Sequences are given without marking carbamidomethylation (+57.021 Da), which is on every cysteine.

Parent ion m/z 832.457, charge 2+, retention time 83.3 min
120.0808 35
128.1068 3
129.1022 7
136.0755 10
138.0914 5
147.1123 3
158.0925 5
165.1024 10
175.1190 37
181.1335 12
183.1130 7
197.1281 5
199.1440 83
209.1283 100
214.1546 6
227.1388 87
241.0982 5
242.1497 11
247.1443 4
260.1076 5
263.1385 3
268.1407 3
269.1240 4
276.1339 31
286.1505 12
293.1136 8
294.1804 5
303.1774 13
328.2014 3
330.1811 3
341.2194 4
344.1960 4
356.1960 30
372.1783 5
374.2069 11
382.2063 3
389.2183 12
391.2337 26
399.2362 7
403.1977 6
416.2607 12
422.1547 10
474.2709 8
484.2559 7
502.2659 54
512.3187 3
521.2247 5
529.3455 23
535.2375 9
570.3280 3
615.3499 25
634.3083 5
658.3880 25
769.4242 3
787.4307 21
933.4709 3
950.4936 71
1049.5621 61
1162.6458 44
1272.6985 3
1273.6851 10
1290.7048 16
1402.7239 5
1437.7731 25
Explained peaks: immonium F (120.0808), immonium Y (136.0755), y1-NH3 (158.0925), y1 (175.1190), a2 (199.1440), b2-H2O (209.1283), QL-CO internal (214.1546), b2 (227.1388), QL internal (242.1497), VY internal (263.1385), FQ internal (276.1339), y2-NH3 (286.1505), YE internal (293.1136), y2 (303.1774), QLV internal (341.2194), b3-H2O (356.1960), EEL internal (372.1783), b3 (374.2069), FQL internal (389.2183), y3-NH3 (399.2362), y3 (416.2607), YEE internal (422.1547), a4 (474.2709), b4-H2O (484.2559), b4 (502.2659), y4-NH3 (512.3187), VYEE internal (521.2247), y4 (529.3455), YEEL internal (535.2375), b5 (615.3499), y5 (658.3880), y6-H2O (769.4242), y6 (787.4307), y7-NH3 (933.4709), y7 (950.4936), y8 (1049.5621), y9 (1162.6458), y10-H2O (1272.6985), y10-NH3 (1273.6851), y10 (1290.7048), y11 (1437.7731)
Leading candidate: [Delta:H(2)C(2)]-VTFQLVYEELLQR
Confidence: high
Theoretical neutral mass: 1662.8981 Da
Share of listed intensity explained: 88%
Bonds covered: 11 of 12
Neutral mass: 1662.899 Da
Order taken from the database: V1-T2

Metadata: Protease for the digest: trypsin. The measurements were made on Q Exactive.